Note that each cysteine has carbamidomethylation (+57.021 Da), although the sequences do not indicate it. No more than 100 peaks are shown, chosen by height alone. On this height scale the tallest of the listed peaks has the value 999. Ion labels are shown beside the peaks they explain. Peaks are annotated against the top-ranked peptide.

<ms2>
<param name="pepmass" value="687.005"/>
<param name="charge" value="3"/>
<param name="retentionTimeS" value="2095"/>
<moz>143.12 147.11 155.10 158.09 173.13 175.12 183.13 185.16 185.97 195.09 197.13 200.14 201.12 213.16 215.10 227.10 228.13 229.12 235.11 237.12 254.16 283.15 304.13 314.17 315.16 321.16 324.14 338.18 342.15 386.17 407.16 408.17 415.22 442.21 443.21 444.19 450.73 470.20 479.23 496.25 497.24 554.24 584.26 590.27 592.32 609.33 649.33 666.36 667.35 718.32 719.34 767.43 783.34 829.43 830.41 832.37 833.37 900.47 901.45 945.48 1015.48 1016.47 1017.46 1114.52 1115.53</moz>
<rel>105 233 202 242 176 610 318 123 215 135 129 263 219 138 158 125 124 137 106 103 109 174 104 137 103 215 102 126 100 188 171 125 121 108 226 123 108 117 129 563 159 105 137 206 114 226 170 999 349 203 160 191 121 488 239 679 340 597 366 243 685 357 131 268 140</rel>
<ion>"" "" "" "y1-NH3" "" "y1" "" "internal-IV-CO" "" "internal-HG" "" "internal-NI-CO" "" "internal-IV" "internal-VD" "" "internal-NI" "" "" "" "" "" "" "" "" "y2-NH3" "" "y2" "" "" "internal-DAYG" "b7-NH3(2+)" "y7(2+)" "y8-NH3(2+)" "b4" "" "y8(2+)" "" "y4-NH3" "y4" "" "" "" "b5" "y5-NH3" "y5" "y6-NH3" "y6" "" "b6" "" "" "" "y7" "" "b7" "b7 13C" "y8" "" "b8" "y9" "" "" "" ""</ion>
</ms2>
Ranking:
1. FTHGFQNIVDAYGIGTYR | very high, 99%
Modified residues: none
Chemical formula: C95H135N25O27
Matched intensity: 59%
Protein's organism: Mus musculus

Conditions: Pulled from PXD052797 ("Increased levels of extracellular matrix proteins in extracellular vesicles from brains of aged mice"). The sample comes from Mus musculus. Experimental condition: strain: C57BL/6J; material: brain extracellular vesicles. The protease here was trypsin. The instrument used was Q Exactive HF.